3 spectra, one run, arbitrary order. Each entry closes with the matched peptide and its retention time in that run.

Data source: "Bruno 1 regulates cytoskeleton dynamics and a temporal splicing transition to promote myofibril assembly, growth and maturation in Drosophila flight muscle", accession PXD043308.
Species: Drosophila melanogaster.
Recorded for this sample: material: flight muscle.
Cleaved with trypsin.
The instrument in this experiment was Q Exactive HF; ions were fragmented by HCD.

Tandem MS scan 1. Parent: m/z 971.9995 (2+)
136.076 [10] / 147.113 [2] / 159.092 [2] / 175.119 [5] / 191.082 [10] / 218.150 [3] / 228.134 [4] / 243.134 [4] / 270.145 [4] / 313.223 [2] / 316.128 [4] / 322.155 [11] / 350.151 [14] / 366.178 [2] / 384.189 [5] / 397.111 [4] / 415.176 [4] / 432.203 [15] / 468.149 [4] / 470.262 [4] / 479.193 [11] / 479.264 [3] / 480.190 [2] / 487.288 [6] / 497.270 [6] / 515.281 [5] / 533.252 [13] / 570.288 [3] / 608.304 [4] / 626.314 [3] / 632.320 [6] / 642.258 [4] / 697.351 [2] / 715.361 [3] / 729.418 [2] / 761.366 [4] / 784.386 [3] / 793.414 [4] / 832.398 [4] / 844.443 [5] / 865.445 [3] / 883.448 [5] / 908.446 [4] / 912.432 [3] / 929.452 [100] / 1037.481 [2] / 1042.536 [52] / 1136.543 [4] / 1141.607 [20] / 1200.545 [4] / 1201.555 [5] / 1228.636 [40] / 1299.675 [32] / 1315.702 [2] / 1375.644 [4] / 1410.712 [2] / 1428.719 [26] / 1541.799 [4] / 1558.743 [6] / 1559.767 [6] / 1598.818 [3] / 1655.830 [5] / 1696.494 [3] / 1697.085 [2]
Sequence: SSLGGLEASVLPAEVTPC[+57.0215]R (confidence 99%)
Fragment assignments: 175.119 -> y1, 432.203 -> y3, 533.252 -> y4, 632.320 -> y5, 761.366 -> y6, 832.398 -> y7, 929.452 -> y8, 1042.536 -> y9, 1141.607 -> y10, 1228.636 -> y11, 1299.675 -> y12, 1428.719 -> y13, 1541.799 -> y14, 1598.818 -> y15, 1655.830 -> y16, 515.281 -> b6, 715.361 -> b8, 415.176 -> y3-NH3, 912.432 -> y8-NH3, 1410.712 -> y13-H2O, 270.145 -> b3-H2O, 384.189 -> b5-H2O, 497.270 -> b6-H2O, 626.314 -> b7-H2O, 697.351 -> b8-H2O, 784.386 -> b9-H2O, 883.448 -> b10-H2O, 487.288 -> a6, 228.134 -> internal LGG, 243.134 -> internal LE
Eluted at 62.6 min

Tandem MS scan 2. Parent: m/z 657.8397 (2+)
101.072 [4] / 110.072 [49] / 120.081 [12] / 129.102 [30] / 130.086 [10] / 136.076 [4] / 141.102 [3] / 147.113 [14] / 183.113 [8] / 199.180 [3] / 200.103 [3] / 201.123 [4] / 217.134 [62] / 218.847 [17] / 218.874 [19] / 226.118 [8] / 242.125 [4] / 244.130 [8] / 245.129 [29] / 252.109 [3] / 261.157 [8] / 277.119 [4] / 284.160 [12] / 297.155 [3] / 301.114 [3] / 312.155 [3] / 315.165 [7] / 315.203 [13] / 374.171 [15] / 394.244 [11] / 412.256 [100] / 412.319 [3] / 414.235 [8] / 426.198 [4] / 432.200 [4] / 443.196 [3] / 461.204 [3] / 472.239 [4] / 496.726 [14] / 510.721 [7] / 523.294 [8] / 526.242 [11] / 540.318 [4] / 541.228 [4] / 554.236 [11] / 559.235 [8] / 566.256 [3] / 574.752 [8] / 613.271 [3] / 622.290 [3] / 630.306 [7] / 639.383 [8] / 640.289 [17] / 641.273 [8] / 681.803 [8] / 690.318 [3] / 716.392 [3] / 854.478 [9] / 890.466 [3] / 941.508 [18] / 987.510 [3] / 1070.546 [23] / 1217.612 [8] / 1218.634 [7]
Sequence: PFESSQVQPPAK (confidence 99%)
Fragment assignments: 147.113 -> y1, 315.203 -> y3, 412.256 -> y4, 540.318 -> y5, 639.383 -> y6, 854.478 -> y8, 941.508 -> y9, 1070.546 -> y10, 1217.612 -> y11, 245.129 -> b2, 374.171 -> b3, 461.204 -> b4, 129.102 -> y1-H2O, 130.086 -> y1-NH3, 201.123 -> y2-NH3, 394.244 -> y4-H2O, 523.294 -> y5-NH3, 443.196 -> b4-H2O, 217.134 -> a2, 226.118 -> internal QP, 277.119 -> internal FE, 297.155 -> internal SQV-H2O, 315.165 -> internal SQV, 101.072 -> Q immonium, 120.081 -> F immonium
Eluted at 38.5 min

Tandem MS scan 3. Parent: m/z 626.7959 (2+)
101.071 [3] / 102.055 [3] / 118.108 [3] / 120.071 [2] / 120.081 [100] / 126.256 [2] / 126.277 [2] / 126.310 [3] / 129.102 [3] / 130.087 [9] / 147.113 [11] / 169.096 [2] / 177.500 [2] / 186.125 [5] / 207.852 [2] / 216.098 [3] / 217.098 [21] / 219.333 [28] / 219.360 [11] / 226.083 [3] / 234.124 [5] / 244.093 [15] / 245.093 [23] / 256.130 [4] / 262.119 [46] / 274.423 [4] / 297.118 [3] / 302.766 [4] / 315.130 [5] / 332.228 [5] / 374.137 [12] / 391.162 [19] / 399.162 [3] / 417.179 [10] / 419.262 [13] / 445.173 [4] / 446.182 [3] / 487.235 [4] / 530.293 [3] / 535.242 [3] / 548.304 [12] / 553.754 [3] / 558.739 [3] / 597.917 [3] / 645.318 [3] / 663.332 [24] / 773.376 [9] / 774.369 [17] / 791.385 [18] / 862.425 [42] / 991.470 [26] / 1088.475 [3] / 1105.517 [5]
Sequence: FNEAQDESK[+57.0215]K (confidence 90%)
Fragment assignments: 147.113 -> y1, 332.228 -> y2, 419.262 -> y3, 548.304 -> y4, 663.332 -> y5, 791.385 -> y6, 862.425 -> y7, 991.470 -> y8, 1105.517 -> y9, 262.119 -> b2, 391.162 -> b3, 129.102 -> y1-H2O, 130.087 -> y1-NH3, 530.293 -> y4-H2O, 645.318 -> y5-H2O, 773.376 -> y6-H2O, 774.369 -> y6-NH3, 487.235 -> y8-H2O++, 245.093 -> b2-NH3, 374.137 -> b3-NH3, 445.173 -> b4-NH3, 1088.475 -> b9-H2O, 234.124 -> a2, 216.098 -> internal NE-CO, 226.083 -> internal NE-H2O, 244.093 -> internal NE, 297.118 -> internal NEA-H2O, 315.130 -> internal NEA, 101.071 -> Q immonium, 102.055 -> E immonium, 120.081 -> F immonium
Eluted at 17.3 min